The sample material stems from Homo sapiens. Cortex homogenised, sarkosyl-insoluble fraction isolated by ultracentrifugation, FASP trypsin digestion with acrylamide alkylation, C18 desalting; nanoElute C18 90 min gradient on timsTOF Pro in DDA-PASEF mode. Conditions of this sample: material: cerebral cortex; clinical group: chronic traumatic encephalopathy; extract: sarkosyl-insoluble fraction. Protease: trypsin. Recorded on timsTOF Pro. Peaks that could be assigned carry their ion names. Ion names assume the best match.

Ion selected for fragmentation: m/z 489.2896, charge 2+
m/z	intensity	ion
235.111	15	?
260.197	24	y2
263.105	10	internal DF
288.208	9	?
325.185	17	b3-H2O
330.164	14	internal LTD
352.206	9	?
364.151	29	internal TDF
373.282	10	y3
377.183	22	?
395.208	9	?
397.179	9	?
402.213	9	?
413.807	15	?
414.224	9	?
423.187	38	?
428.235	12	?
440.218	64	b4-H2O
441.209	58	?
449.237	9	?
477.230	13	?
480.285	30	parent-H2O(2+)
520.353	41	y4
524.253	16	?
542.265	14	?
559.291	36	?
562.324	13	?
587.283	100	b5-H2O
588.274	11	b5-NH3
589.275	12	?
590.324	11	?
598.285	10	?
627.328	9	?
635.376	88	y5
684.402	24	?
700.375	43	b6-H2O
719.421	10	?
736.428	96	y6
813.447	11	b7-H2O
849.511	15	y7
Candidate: QLTDFILK
Chance of being right: 99%
Mods: none | Chemical formula: C46H76N10O13 | Monoisotopic mass: 976.5593 Da | Bonds covered: 6 of 7 | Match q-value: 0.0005 | From protein: Large ribosomal subunit protein eL14 (RPL14, P50914) | Position in protein: 56-63 | Neutral mass: 976.565 Da